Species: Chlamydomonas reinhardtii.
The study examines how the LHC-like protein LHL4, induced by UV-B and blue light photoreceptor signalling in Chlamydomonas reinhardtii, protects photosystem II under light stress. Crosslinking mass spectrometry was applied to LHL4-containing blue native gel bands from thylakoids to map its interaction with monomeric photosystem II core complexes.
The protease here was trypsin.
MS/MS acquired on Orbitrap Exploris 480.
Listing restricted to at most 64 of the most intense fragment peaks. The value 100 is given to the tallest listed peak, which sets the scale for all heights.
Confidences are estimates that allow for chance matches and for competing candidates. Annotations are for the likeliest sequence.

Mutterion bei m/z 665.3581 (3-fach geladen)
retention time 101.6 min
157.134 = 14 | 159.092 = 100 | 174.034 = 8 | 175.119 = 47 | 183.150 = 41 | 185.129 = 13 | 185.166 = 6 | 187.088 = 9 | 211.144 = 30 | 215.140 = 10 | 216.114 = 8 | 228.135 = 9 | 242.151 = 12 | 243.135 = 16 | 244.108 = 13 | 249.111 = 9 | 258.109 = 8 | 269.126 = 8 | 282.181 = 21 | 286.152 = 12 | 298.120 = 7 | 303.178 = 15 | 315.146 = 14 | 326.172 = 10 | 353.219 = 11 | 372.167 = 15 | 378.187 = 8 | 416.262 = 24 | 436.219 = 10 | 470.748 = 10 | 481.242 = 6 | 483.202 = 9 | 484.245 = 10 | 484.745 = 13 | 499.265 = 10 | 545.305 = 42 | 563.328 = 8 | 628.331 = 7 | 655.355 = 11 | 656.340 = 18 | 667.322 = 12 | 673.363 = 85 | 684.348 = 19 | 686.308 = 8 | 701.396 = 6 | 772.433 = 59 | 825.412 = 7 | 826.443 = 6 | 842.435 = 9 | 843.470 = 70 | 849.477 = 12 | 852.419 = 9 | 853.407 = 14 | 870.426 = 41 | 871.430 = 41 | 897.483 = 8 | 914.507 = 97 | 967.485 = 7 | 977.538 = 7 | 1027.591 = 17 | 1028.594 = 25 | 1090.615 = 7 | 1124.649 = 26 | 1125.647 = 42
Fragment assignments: y1 = 175.119, y2 = 303.178, y3 = 416.262, y4 = 545.305, y5 = 673.363, y6 = 772.433, y7 = 843.470, y8 = 914.507, y9 = 1027.591, y10 = 1124.649, b2 = 185.129, b4 = 499.265, b7 = 684.348, b8 = 870.426, b9 = 967.485, y2-NH3 = 286.152, y5-H2O = 655.355, y5-NH3 = 656.340, y7-NH3 = 826.443, y8-NH3 = 897.483, b7-NH3 = 667.322, b8-H2O = 852.419, b8-NH3 = 853.407, a2 = 157.134, a8 = 842.435, internal-PL-CO = 183.150, internal-PL = 211.144, internal-EL-CO = 215.140, internal-GW-CO = 216.114, internal-VQ = 228.135, internal-LQ = 242.151, internal-EL = 243.135, internal-GW = 244.108, internal-QE = 258.109, internal-PLA = 282.181, internal-WQ = 315.146, internal-PLAA = 353.219, internal-WQG = 372.167, imm. W = 159.092, b8 iso1 = 871.430
Leading candidate: LAWQGAGWPLAAVQELQR
Chance of being right: 99%
Lower-ranked matches: none close
Theoretical neutral mass: 1993.0534 Da | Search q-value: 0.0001 | Taxon: Chlamydomonas reinhardtii | Residues the ladder does not order: L1-A2, W3-Q4, G5-G7